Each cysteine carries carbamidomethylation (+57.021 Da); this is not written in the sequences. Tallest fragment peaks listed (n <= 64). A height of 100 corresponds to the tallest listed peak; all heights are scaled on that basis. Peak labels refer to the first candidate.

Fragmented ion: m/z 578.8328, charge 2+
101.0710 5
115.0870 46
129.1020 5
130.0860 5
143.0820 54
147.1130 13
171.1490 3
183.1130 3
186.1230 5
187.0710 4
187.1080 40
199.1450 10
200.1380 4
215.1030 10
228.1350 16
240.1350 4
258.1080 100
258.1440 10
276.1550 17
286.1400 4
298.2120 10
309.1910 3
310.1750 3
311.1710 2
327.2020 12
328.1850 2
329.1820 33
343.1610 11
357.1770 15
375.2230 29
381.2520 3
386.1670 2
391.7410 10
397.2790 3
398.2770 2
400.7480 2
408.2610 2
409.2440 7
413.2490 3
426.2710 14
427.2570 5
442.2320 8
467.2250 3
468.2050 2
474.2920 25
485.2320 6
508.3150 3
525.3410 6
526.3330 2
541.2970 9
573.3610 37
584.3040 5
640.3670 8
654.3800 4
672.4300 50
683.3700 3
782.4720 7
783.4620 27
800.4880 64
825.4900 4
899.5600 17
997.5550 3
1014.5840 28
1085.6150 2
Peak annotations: 101.0710 imm. Q, 115.0870 a2, 129.1020 y1-H2O, 130.0860 y1-NH3, 143.0820 b2, 147.1130 y1, 171.1490 int(VV-CO), 187.0710 int(AD), 187.1080 int(DV-CO), 199.1450 int(VV), 200.1380 int(VQ-CO), 215.1030 int(DV), 228.1350 int(VQ), 258.1080 b3, 258.1440 y2-H2O, 276.1550 y2, 286.1400 int(ADV), 298.2120 int(VVV), 310.1750 int(VVE-H2O), 327.2020 int(VQV), 328.1850 int(VVE), 329.1820 a4, 343.1610 int(DVQ), 357.1770 b4, 375.2230 y3, 391.7410 y7-H2O 2+, 397.2790 int(VVVV), 400.7480 y7 2+, 426.2710 int(VQVV), 427.2570 int(VVVE), 442.2320 int(DVQV), 467.2250 b5-H2O, 468.2050 b5-NH3, 474.2920 y4, 485.2320 b5, 573.3610 y5, 584.3040 b6, 672.4300 y6, 683.3700 b7, 782.4720 y7-H2O, 783.4620 y7-NH3, 800.4880 y7, 899.5600 y8, 997.5550 y9-NH3, 1014.5840 y9, 1085.6150 y10
Peptide: AADVQVVVVEK
ID confidence: confident
Modified residues: none; Elemental formula: C51H89N13O17; Monoisotopic mass: 1155.6499 Da; Bonds covered: 10 of 10; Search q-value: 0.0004; Taxon: Burkholderia thailandensis; Precursor neutral mass: 1155.651 Da

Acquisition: Species in the dataset: Homo sapiens and Burkholderia thailandensis. The sample: extract: total lysate (input); fraction: gel band 10. Proteins were proteolysed with trypsin. Spectrometer: Q Exactive.